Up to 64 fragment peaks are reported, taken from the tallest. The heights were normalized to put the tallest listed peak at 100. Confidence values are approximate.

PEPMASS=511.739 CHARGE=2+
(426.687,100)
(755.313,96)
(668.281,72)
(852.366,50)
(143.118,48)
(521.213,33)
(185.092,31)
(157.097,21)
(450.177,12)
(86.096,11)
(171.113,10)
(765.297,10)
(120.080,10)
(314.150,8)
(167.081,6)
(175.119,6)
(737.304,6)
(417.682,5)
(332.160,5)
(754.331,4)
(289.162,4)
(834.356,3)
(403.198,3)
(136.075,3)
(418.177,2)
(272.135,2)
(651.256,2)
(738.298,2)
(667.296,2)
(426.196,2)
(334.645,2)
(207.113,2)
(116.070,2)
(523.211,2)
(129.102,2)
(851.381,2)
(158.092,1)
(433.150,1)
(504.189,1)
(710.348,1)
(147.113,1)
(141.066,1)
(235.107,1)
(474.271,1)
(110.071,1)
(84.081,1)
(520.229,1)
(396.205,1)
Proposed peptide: GLPSFAC(cam)N(deam)R
Est. probability: 0.50
Alternative assignments: GIPSFAC(cam)N(deam)R (0.50)
Leucine and isoleucine cannot be told apart here.
Precursor neutral mass: 1021.463 Da
Ion assignments for the first candidate: [(86.096, "imm(L/I)"), (120.080, "imm(F)"), (143.118, "a2"), (157.097, "internal PS-CO"), (158.092, "y1-NH3"), (167.081, "internal PS-H2O"), (171.113, "b2"), (175.119, "y1"), (185.092, "internal PS"), (207.113, "internal SF-CO"), (235.107, "internal SF"), (272.135, "y2-H2O"), (314.150, "internal PSF-H2O"), (332.160, "internal PSF"), (334.645, "y5++"), (403.198, "internal PSFA"), (417.682, "y7-H2O++"), (418.177, "y7-NH3++"), (426.687, "y7++"), (433.150, "y3-NH3"), (450.177, "y3"), (504.189, "y4-NH3"), (521.213, "y4"), (651.256, "y5-NH3"), (668.281, "y5"), (737.304, "y6-H2O"), (755.313, "y6"), (834.356, "y7-H2O"), (852.366, "y7")]

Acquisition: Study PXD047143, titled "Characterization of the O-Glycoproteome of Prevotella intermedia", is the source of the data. Sample: Prevotella intermedia ATCC 25611 = DSM 20706. Experimental condition: strain: ATCC 25611. Proteolysis was carried out with trypsin. The data come from Orbitrap Fusion Lumos.